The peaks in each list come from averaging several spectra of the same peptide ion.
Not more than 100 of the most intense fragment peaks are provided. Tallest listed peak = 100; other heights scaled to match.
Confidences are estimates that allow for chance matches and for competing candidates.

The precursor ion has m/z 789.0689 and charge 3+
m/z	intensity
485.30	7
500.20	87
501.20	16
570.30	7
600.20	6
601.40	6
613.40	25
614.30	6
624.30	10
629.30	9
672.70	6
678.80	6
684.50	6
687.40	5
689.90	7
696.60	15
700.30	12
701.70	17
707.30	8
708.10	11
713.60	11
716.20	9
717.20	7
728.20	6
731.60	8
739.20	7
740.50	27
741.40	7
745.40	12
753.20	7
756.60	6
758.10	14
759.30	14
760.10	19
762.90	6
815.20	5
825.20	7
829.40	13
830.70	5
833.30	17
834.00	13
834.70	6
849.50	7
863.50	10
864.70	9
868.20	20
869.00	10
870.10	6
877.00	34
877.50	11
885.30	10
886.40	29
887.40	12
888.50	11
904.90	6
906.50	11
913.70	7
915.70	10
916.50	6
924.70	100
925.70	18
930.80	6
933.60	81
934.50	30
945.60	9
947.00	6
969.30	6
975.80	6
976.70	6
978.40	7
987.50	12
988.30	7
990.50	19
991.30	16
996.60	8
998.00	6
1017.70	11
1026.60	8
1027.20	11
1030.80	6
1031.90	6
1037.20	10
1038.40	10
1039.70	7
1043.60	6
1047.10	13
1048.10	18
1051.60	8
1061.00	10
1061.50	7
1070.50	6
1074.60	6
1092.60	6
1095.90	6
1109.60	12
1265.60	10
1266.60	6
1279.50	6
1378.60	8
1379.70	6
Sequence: LLSPFASFDESALTGESIPVER (very strong)
Molecular formula: C106H165N25O36; Theoretical neutral mass: 2364.1849 Da; From protein: Zinc/cadmium/lead-transporting P-type ATPase (zntA, P37617); Protein's organism: Escherichia coli; Stretches of unproven order: L1-S3, P4-A6, E10-A12, P19-R22
Matched peaks: 500.20 (y4), 501.20 (y4 isotope), 613.40 (y5), 614.30 (y5 isotope), 624.30 (b12-H2O²⁺), 629.30 (b6), 689.90 (b13²⁺), 700.30 (y6), 716.20 (b7), 740.50 (b14²⁺), 829.40 (y7), 833.30 (b16²⁺), 863.50 (b8), 877.00 (b17²⁺), 886.40 (y8), 887.40 (y8 isotope), 924.70 (b18-H2O²⁺), 933.60 (b18²⁺), 978.40 (b9), 987.50 (y9), 1026.60 (y19²⁺), 1265.60 (b12), 1266.60 (b12 isotope), 1378.60 (b13), 1379.70 (b13 isotope)

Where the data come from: The specimen is from Escherichia coli. How were the ions fragmented? By CID. Low-resolution MS/MS; allow 0.5 m/z on fragment masses.